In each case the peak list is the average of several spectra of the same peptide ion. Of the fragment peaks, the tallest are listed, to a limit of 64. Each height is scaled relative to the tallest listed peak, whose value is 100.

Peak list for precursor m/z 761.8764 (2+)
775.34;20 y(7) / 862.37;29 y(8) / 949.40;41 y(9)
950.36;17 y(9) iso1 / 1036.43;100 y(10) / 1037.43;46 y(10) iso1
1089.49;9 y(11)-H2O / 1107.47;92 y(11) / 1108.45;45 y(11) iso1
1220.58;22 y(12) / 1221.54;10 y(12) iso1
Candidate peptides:
1) GSSALASSSSQQGSIR [very likely, 90%]
Elemental formula: C59H103N21O26; Theoretical neutral mass: 1521.7383 Da; Explained intensity: 100%; Bonds covered: 6 of 15; Order taken from the database: G1-A4, S10-R16

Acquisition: The sample derives from Zea mays. Fragmentation type: HCD. Fragments were measured at unit resolution, so match them within 0.5 m/z.